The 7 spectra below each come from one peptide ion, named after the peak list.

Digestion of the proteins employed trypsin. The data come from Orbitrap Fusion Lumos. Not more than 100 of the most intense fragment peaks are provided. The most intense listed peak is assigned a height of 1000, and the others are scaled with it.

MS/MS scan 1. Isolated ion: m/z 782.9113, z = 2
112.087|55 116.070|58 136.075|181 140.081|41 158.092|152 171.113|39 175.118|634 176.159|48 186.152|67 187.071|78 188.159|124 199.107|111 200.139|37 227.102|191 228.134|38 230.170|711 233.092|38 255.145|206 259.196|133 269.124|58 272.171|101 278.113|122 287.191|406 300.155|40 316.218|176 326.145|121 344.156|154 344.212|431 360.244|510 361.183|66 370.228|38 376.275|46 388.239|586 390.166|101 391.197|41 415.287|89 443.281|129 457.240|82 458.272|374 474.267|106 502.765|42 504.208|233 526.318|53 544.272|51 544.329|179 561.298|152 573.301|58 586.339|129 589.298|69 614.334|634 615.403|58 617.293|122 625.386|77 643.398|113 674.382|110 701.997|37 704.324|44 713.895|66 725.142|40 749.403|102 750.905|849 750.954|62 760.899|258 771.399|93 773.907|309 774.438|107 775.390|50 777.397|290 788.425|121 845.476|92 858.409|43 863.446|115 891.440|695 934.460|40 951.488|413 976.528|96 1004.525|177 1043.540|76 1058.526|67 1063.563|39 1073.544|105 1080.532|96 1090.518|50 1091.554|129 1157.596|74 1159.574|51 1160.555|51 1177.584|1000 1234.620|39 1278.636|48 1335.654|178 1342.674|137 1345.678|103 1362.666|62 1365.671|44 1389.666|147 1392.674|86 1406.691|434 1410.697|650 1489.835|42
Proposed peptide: (+229.16)-GTPEYNISLGER (0.99)
Matched intensity: 61%
Neutral mass: 1563.808 Da
Peaks accounted for:
m/z 112.087: R-NH3 immonium
m/z 136.075: Y immonium
m/z 158.092: y1-NH3
m/z 171.113: LG internal
m/z 175.118: y1
m/z 187.071: GE internal
m/z 199.107: TP internal
m/z 200.139: NI-CO internal
m/z 227.102: PE internal
m/z 228.134: NI internal
m/z 230.170: cleaved tag
m/z 259.196: a1
m/z 278.113: YN internal
m/z 287.191: b1
m/z 300.155: LGE internal
m/z 344.156: y3-NH3
m/z 360.244: a2
m/z 361.183: y3
m/z 370.228: b2-H2O
m/z 388.239: b2
m/z 390.166: PEY internal
m/z 391.197: YNI internal
m/z 457.240: y4-NH3
m/z 474.267: y4
m/z 504.208: PEYN internal
m/z 544.272: y5-NH3
m/z 561.298: y5
m/z 586.339: a4
m/z 589.298: y10(2+)
m/z 614.334: b4
m/z 617.293: PEYNI internal
m/z 674.382: y6
m/z 704.324: PEYNIS internal
m/z 749.403: a5
m/z 771.399: y7-NH3
m/z 773.907: precursor-H2O(2+)
m/z 777.397: b5
m/z 788.425: y7
m/z 863.446: a6
m/z 891.440: b6
m/z 934.460: y8-NH3
m/z 951.488: y8
m/z 976.528: a7
m/z 1004.525: b7
m/z 1063.563: a8
m/z 1073.544: b8-H2O
m/z 1080.532: y9
m/z 1091.554: b8
m/z 1159.574: y10-H2O
m/z 1160.555: y10-NH3
m/z 1177.584: y10
m/z 1278.636: y11

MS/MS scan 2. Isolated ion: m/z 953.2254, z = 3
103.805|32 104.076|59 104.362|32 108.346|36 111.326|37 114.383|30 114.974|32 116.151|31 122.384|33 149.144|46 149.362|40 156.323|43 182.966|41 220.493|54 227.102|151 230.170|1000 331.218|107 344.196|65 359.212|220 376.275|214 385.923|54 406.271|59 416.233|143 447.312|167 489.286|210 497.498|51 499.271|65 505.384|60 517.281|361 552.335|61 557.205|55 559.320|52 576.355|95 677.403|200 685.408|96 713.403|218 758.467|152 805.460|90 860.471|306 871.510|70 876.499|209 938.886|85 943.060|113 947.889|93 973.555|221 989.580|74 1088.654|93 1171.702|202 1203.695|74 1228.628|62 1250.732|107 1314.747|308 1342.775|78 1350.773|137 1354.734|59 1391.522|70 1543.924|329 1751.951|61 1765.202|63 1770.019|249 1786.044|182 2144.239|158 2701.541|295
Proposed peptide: (+229.16)-EGTPVFLVGGK(+229.16)PEVLAQTEAK(+229.16) (0.99)
Matched intensity: 67%
Neutral mass: 2856.654 Da
Peaks accounted for:
m/z 227.102: PE internal
m/z 230.170: cleaved tag
m/z 331.218: a1
m/z 344.196: PVF internal
m/z 359.212: b1
m/z 376.275: y1
m/z 416.233: b2
m/z 447.312: y2
m/z 489.286: a3
m/z 499.271: b3-H2O
m/z 517.281: b3
m/z 576.355: y3
m/z 677.403: y4
m/z 685.408: a5
m/z 713.403: b5
m/z 805.460: y5
m/z 860.471: b6
m/z 876.499: y6
m/z 943.060: y14(2+)
m/z 973.555: b7
m/z 989.580: y7
m/z 1088.654: y8
m/z 1314.747: y10
m/z 1543.924: b11
m/z 1770.019: b13
m/z 1786.044: y13

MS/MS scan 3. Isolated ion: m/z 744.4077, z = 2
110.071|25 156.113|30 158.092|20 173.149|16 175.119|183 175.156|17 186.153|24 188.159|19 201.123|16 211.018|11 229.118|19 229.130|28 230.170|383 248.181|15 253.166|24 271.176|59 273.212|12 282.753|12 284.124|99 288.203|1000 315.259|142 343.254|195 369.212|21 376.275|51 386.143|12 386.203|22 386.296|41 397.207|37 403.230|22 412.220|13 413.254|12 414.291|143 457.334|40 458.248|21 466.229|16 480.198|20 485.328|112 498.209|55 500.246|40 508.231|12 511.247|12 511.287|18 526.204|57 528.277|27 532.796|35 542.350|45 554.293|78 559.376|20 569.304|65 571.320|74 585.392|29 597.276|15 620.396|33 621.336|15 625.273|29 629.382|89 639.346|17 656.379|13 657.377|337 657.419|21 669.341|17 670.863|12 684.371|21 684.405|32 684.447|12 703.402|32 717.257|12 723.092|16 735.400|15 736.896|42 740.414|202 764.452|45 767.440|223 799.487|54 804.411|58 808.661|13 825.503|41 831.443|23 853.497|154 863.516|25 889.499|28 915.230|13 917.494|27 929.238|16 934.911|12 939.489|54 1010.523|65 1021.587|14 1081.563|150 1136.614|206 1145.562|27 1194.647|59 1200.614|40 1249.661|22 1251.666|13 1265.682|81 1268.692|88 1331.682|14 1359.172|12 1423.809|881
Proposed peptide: (+229.16)-LAAGDM(+15.99)IPADLR (0.99)
Matched intensity: 64%
Neutral mass: 1486.801 Da
Peaks accounted for:
m/z 158.092: y1-NH3
m/z 175.119: y1
m/z 230.170: cleaved tag
m/z 271.176: y2-NH3
m/z 284.124: PAD internal
m/z 288.203: y2
m/z 315.259: a1
m/z 343.254: b1
m/z 386.203: y3-NH3
m/z 386.296: a2
m/z 397.207: IPAD internal
m/z 403.230: y3
m/z 414.291: b2
m/z 457.334: a3
m/z 485.328: b3
m/z 542.350: b4
m/z 554.293: y5-NH3
m/z 571.320: y5
m/z 629.382: a5
m/z 657.377: b5
m/z 684.405: y6
m/z 735.400: precursor-H2O(2+)
m/z 740.414: b6-CH4SO
m/z 767.440: y7-CH4SO
m/z 804.411: b6
m/z 831.443: y7
m/z 853.497: b7-CH4SO
m/z 889.499: a7
m/z 917.494: b7
m/z 939.489: y9-CH4SO
m/z 1010.523: y10-CH4SO
m/z 1021.587: b9-CH4SO
m/z 1081.563: y11-CH4SO
m/z 1136.614: b10-CH4SO
m/z 1145.562: y11
m/z 1200.614: b10

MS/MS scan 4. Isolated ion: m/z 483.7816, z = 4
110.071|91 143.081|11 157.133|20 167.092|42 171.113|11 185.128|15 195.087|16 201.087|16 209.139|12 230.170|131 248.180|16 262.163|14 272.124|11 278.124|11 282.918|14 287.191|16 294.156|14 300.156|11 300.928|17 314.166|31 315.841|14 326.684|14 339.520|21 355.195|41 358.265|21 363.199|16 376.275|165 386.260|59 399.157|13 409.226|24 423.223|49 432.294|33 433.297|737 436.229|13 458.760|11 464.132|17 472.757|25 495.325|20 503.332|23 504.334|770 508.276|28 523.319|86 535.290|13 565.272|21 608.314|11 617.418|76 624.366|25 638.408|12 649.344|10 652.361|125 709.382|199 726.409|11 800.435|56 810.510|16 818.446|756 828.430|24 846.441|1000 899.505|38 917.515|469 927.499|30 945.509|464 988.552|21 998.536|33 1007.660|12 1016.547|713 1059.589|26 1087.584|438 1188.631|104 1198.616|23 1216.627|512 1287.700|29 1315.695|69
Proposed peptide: (+229.16)-GVHEGHVAAEVIAGK(+229.16) (0.99)
Matched intensity: 94%
Neutral mass: 1931.097 Da
Peaks accounted for:
m/z 110.071: H immonium
m/z 143.081: AA internal
m/z 157.133: IA-CO internal
m/z 167.092: GH-CO internal
m/z 171.113: VA internal
m/z 185.128: IA internal
m/z 195.087: GH internal
m/z 201.087: AE internal
m/z 230.170: cleaved tag
m/z 262.163: b3(2+)
m/z 272.124: AAE internal
m/z 287.191: b1
m/z 294.156: GHV internal
m/z 300.156: AEV internal
m/z 315.841: b7(3+)
m/z 326.684: b4(2+)
m/z 339.520: b8(3+)
m/z 355.195: b5(2+)
m/z 358.265: a2
m/z 363.199: b9(3+)
m/z 376.275: y1
m/z 386.260: b2
m/z 433.297: y2
m/z 495.325: a3
m/z 504.334: y3
m/z 523.319: b3
m/z 535.290: b9-H2O(2+)
m/z 617.418: y4
m/z 624.366: a4
m/z 649.344: b11-H2O(2+)
m/z 652.361: b4
m/z 709.382: b5
m/z 818.446: a6
m/z 828.430: b6-H2O
m/z 846.441: b6
m/z 917.515: a7
m/z 927.499: b7-H2O
m/z 945.509: b7
m/z 988.552: a8
m/z 998.536: b8-H2O
m/z 1016.547: b8
m/z 1059.589: a9
m/z 1087.584: b9
m/z 1188.631: a10
m/z 1198.616: b10-H2O
m/z 1216.627: b10
m/z 1287.700: a11
m/z 1315.695: b11

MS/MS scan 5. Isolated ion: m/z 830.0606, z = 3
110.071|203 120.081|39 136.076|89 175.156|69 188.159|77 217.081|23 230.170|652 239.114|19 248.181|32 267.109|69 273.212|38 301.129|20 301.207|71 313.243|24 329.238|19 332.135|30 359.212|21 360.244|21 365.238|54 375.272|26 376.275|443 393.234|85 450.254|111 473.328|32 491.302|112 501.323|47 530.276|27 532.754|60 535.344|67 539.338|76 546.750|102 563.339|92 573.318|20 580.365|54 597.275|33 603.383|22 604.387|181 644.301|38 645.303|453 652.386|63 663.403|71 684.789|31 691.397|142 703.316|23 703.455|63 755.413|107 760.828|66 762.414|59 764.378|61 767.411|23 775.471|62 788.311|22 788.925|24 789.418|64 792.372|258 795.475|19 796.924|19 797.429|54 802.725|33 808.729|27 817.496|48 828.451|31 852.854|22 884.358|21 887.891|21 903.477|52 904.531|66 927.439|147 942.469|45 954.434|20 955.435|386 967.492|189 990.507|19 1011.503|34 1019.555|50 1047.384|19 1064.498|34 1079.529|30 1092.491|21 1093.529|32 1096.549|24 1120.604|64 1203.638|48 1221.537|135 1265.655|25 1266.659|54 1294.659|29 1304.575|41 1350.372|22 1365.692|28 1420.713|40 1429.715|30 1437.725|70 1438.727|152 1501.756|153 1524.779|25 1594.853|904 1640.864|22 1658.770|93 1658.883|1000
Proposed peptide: (+229.16)-EGNDFYHEM(+15.99)TDSNVIDK(+229.16) (0.99)
Matched intensity: 42%
Neutral mass: 2487.160 Da
Peaks accounted for:
m/z 110.071: H immonium
m/z 120.081: F immonium
m/z 136.076: Y immonium
m/z 230.170: cleaved tag
m/z 359.212: b1
m/z 376.275: y1
m/z 491.302: y2
m/z 530.276: b3
m/z 546.750: b7(2+)
m/z 604.387: y3
m/z 645.303: b4
m/z 684.789: b9(2+)
m/z 703.455: y4
m/z 764.378: a5
m/z 792.372: b5
m/z 808.729: precursor-CH4SO(3+)
m/z 817.496: y5
m/z 884.358: b13-H2O(2+)
m/z 904.531: y6
m/z 927.439: a6
m/z 955.435: b6
m/z 1019.555: y7
m/z 1064.498: a7
m/z 1092.491: b7
m/z 1120.604: y8
m/z 1203.638: y9-CH4SO
m/z 1221.537: b8
m/z 1304.575: b9-CH4SO

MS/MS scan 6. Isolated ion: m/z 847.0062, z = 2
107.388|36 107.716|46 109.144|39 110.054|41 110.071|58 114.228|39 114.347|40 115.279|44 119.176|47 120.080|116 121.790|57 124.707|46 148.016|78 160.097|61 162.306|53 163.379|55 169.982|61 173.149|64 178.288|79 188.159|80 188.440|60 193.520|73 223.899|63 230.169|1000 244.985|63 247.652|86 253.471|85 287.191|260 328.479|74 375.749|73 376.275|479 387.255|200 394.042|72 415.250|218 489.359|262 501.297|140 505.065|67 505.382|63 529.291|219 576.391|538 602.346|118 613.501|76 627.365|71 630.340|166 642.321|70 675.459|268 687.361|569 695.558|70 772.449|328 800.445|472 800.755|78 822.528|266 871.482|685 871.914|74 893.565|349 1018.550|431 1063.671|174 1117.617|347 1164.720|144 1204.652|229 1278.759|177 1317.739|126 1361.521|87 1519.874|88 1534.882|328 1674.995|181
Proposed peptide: (+229.16)-GQNTGIAFVSLK(+229.16) (0.99)
Matched intensity: 74%
Neutral mass: 1691.998 Da
Peaks accounted for:
m/z 120.080: F immonium
m/z 230.169: cleaved tag
m/z 287.191: b1
m/z 376.275: y1
m/z 387.255: a2
m/z 415.250: b2
m/z 489.359: y2
m/z 501.297: a3
m/z 529.291: b3
m/z 576.391: y3
m/z 602.346: a4
m/z 630.340: b4
m/z 675.459: y4
m/z 687.361: b5
m/z 772.449: a6
m/z 800.445: b6
m/z 822.528: y5
m/z 871.482: b7
m/z 893.565: y6
m/z 1018.550: b8
m/z 1063.671: y8
m/z 1117.617: b9
m/z 1164.720: y9
m/z 1204.652: b10
m/z 1278.759: y10
m/z 1317.739: b11

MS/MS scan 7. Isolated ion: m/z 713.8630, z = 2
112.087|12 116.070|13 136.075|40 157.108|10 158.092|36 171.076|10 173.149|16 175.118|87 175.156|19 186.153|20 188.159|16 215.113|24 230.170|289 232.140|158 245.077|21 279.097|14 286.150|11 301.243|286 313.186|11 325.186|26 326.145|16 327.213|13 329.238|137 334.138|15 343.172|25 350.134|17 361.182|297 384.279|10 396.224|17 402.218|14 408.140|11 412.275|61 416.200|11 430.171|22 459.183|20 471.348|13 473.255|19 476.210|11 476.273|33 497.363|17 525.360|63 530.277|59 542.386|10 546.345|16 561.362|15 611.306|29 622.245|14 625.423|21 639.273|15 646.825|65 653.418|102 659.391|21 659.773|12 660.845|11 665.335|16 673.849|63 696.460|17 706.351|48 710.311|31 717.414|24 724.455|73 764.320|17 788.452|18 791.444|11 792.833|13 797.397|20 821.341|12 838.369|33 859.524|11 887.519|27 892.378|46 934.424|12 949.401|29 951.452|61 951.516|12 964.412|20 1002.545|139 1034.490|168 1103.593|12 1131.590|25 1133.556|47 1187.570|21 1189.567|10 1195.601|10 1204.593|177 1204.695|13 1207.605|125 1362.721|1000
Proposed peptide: (+229.16)-VM(+15.99)LQAYDEGR (0.99)
Matched intensity: 51%
Neutral mass: 1425.711 Da
Peaks accounted for:
m/z 112.087: R-NH3 immonium
m/z 136.075: Y immonium
m/z 157.108: y1-H2O
m/z 158.092: y1-NH3
m/z 175.118: y1
m/z 215.113: y2-NH3
m/z 230.170: cleaved tag
m/z 232.140: y2
m/z 301.243: a1
m/z 313.186: LQA internal
m/z 329.238: b1
m/z 343.172: y3-H2O
m/z 350.134: AYD internal
m/z 361.182: y3
m/z 408.140: YDE internal
m/z 412.275: b2-CH4SO
m/z 459.183: y4-NH3
m/z 476.210: y4
m/z 476.273: b2
m/z 525.360: b3-CH4SO
m/z 561.362: a3
m/z 622.245: y5-NH3
m/z 639.273: y5
m/z 653.418: b4-CH4SO
m/z 710.311: y6
m/z 717.414: b4
m/z 724.455: b5-CH4SO
m/z 788.452: b5
m/z 821.341: y7-NH3
m/z 838.369: y7
m/z 887.519: b6-CH4SO
m/z 934.424: y8-NH3
m/z 951.452: y8
m/z 951.516: b6
m/z 1002.545: b7-CH4SO
m/z 1034.490: y9-CH4SO
m/z 1131.590: b8-CH4SO